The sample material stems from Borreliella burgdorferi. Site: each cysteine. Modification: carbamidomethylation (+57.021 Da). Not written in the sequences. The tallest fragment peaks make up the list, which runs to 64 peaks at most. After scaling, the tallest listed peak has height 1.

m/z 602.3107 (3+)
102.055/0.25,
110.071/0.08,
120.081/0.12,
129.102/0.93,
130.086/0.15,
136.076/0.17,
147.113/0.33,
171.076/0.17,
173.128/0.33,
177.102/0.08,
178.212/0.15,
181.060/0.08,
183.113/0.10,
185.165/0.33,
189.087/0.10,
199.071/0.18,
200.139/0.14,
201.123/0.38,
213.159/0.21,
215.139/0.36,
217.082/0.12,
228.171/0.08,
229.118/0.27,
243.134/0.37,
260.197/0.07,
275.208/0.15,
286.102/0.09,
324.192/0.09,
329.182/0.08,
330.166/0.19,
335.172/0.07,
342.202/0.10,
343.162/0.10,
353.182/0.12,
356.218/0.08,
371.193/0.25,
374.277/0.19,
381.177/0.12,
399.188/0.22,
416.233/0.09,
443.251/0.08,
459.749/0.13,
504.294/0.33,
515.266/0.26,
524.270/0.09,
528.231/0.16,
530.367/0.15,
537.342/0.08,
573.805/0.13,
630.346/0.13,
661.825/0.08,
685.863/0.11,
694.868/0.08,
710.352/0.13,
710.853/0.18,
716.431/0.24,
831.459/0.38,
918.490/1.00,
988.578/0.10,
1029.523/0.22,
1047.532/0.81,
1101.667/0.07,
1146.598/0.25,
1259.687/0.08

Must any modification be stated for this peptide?
Yes. To be listed: deamidation on N10.

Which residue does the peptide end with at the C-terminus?
Residue: lysine (K).

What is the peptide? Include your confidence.
ESSLELVESN[+0.9840]DAGVVKK (confidence 99%)

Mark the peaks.
a1 (102.06) | y1-18 (129.10) | y1-17 (130.09) | y1 (147.11) | int. SL-28 (173.13) | int. SL-18 (183.11) | int. LV-28 (185.17) | a2 (189.09) | b2-18 (199.07) | int. SL (201.12) | int. LV (213.16) | int. LE-28 (215.14) | b2 (217.08) | int. VK (228.17) | int. VE (229.12) | int. LE (243.13) | y2 (275.21) | b3-18 (286.10) | int. ELV-18 (324.19) | int. SLE (330.17) | int. ELV (342.20) | int. DAGV (343.16) | int. LEL (356.22) | y3 (374.28) | b4-18 (399.19) | y8^2+ (416.23) | int. SLEL (443.25) | y9^2+ (459.75) | y10-18^2+ (515.27) | y10^2+ (524.27) | b5-18 (528.23) | y5 (530.37) | y11^2+ (573.81) | y12^2+ (630.35) | y13-18^2+ (685.86) | y13^2+ (694.87) | y7 (716.43) | y8 (831.46) | y9 (918.49) | y10-18 (1029.52) | y10 (1047.53) | y11 (1146.60) | y12 (1259.69)